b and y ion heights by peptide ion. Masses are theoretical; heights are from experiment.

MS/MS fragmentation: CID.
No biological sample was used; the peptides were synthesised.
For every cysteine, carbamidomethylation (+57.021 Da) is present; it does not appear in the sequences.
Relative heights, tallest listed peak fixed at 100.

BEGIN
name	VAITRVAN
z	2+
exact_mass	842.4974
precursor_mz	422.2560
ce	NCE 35
Ion m/z;int;annotation
133.061;12.0;y1
171.113;36.0;b2
204.098;9.0;y2
284.197;12.0;b3
303.166;6.0;y3
337.203;55.0;y6 2+
356.229;8.0;b7 2+
372.722;6.0;y7 2+
385.245;8.0;b4
459.267;11.0;y4
541.346;10.0;b5
560.315;52.0;y5
640.414;18.0;b6
673.399;100.0;y6
711.451;44.0;b7
744.436;11.0;y7
END

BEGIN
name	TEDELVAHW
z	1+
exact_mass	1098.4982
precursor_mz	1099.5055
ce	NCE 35
Ion m/z;int;annotation
342.156;18.0;y2
346.124;1.0;b3
413.193;20.0;y3
512.262;9.0;y4
588.251;4.0;b5
625.346;9.0;y5
687.320;7.0;b6
754.388;19.0;y6
758.357;12.0;b7
869.415;14.0;y7
895.416;100.0;b8
998.458;1.0;y8
END

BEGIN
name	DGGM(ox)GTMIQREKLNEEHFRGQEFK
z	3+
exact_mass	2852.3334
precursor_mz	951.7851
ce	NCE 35
Ion m/z;int;annotation
294.181;8.3;y2
524.770;16.7;y8 2+
589.291;16.7;y9 2+
608.304;8.3;y5
710.834;8.3;y11 2+
767.376;16.7;y12 2+
831.423;33.3;y13 2+
838.890;16.7;b15 2+
895.945;16.7;y14 2+
903.411;100.0;b16 2+
907.365;91.7;b9
911.473;25.0;y7
971.941;16.7;b17 2+
973.995;8.3;y15 2+
1045.475;16.7;b18 2+
1048.532;33.3;y8
1094.567;8.3;y17 2+
1123.526;8.3;b19 2+
1177.575;25.0;y9
1192.509;16.7;b11
1210.611;8.3;y19 2+
1216.066;8.3;b21 2+
1280.587;75.0;b22 2+
1354.121;25.0;b23 2+
1420.660;16.7;y11
END

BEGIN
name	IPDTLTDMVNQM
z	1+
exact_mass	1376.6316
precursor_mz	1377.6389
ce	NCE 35
Ion m/z;int;annotation
427.219;3.0;b4
491.228;2.0;y4
540.303;7.0;b5
622.269;1.0;y5
641.350;6.0;b6
737.296;2.0;y6
756.377;53.0;b7
838.343;9.0;y7
887.418;23.0;b8
951.427;7.0;y8
986.486;77.0;b9
1052.475;7.0;y9
1100.529;51.0;b10
1167.502;2.0;y10
1228.588;100.0;b11
1264.555;23.0;y11
END

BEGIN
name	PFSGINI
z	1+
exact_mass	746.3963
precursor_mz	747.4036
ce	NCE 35
Ion m/z;int;annotation
245.128;7.0;b2
246.145;6.0;y2
332.160;16.0;b3
359.229;2.0;y3
389.182;29.0;b4
416.250;3.0;y4
502.266;100.0;b5
503.282;22.0;y5
616.309;50.0;b6
650.351;6.0;y6
END

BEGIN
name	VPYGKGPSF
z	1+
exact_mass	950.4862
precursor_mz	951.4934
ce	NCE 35
Ion m/z;int;annotation
350.171;4.0;y3
360.192;7.0;b3
407.193;7.0;y4
417.213;12.0;b4
535.287;17.0;y5
545.308;100.0;b5
592.309;57.0;y6
602.330;44.0;b6
699.382;5.0;b7
755.372;29.0;y7
786.414;24.0;b8
852.425;31.0;y8
END

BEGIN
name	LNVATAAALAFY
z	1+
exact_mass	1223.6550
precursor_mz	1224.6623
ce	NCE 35
Ion m/z;int;annotation
499.287;1.0;b5
570.325;1.0;b6
641.362;2.0;b7
712.399;9.0;b8
726.382;1.0;y7
825.483;19.0;b9
896.520;60.0;b10
1043.588;100.0;b11
END

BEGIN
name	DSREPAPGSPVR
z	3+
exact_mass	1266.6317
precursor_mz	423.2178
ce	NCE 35
Ion m/z;int;annotation
293.135;2.0;b5 2+
306.677;100.0;y6 2+
328.654;36.0;b6 2+
371.240;3.0;y3
377.180;6.0;b7 2+
405.691;3.0;b8 2+
449.207;4.0;b9 2+
458.272;2.0;y4
515.294;4.0;y5
612.346;18.0;y6
656.300;43.0;b6
END

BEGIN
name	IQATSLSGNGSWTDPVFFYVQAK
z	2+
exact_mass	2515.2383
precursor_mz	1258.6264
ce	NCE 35
Ion m/z;int;annotation
445.277;8.0;y4
501.267;1.0;b5
608.340;22.0;y5
614.351;6.0;b6
701.383;2.0;b7
755.409;29.0;y6
758.404;3.0;b8
872.447;5.0;b9
879.928;2.0;y15 2+
902.477;41.0;y7
908.439;2.0;y16 2+
929.469;3.0;b10
1001.545;3.0;y8
1008.497;3.0;y18 2+
1016.501;3.0;b11
1052.013;7.0;y19 2+
1098.598;100.0;y9
1102.537;9.0;y20 2+
1138.055;9.0;y21 2+
1202.580;14.0;b12
1213.625;42.0;y10
1303.628;4.0;b13
1314.673;38.0;y11
1418.655;37.0;b14
1500.752;31.0;y12
1587.784;10.0;y13
1614.776;15.0;b16
1644.806;30.0;y14
1758.849;7.0;y15
1761.844;11.0;b17
1815.870;24.0;y16
1902.902;28.0;y17
1908.913;7.0;b18
END

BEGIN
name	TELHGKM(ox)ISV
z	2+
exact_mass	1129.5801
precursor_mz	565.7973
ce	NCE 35
Ion m/z;int;annotation
205.118;10.7;y2
231.098;21.4;b2
318.202;1.8;y3
344.182;5.4;b3
394.210;26.8;y7 2+
407.200;7.1;b7 2+
450.752;82.1;y8 2+
463.742;48.2;b8 2+
465.238;3.6;y4
481.241;30.3;b4
507.258;100.0;b9 2+
538.262;7.1;b5
593.333;5.4;y5
650.354;42.8;y6
666.357;8.9;b6
787.413;30.3;y7
813.392;7.1;b7
900.497;10.7;y8
926.476;21.4;b8
END

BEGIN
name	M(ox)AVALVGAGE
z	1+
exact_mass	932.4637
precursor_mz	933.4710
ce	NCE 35
Ion m/z;int;annotation
318.148;3.0;b3
389.185;4.0;b4
432.209;7.0;y5
502.269;25.0;b5
545.293;18.0;y6
601.338;69.0;b6
616.330;17.0;y7
658.359;22.0;b7
715.398;10.0;y8
729.396;91.0;b8
786.418;100.0;b9
END